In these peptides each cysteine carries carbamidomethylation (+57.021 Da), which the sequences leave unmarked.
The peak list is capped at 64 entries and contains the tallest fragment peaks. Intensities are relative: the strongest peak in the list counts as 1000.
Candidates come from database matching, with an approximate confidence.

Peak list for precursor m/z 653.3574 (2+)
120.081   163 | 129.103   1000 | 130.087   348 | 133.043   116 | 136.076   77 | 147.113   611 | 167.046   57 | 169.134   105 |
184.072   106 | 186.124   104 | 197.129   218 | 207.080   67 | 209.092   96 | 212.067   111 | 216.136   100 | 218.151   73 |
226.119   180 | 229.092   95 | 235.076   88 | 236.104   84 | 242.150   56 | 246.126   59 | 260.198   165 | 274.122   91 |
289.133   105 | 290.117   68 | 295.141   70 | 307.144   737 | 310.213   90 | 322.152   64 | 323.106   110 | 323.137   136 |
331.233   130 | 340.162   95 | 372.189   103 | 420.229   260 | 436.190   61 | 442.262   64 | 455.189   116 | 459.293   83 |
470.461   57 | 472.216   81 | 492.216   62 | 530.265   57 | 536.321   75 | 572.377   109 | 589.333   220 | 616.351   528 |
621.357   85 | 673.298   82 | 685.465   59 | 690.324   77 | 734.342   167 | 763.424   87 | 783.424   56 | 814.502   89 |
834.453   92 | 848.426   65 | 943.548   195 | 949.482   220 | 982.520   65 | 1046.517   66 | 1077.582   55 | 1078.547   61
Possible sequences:
1) M(ox)SKEEIIQAIK - confident
Modified residues: oxidation on M1
Formula: C56H100N14O19S
Calculated mass: 1304.7010 Da
Bond coverage: 9 of 10
Order not shown by the fragments: M1-S2
Fragment annotation: {"y1-18": 129.103, "y1-17": 130.087, "y1": 147.113, "a2": 207.080, "b2": 235.076, "y2": 260.198, "y3": 331.233, "y4-17": 442.262, "y4": 459.293, "b4": 492.216, "y9^2": 536.321, "y5": 572.377, "prec-64^2": 621.357, "y6": 685.465, "b6": 734.342, "b7-64": 783.424, "y7": 814.502, "y8": 943.548, "b9-64": 982.520, "b9": 1046.517}

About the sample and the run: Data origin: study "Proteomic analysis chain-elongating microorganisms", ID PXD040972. Experimental condition: organism: Clostridium kluyveri-dominated enrichment culture; material: cell pellet; medium: mineral medium. The proteins underwent trypsin digestion. Setup: Q Exactive, HCD.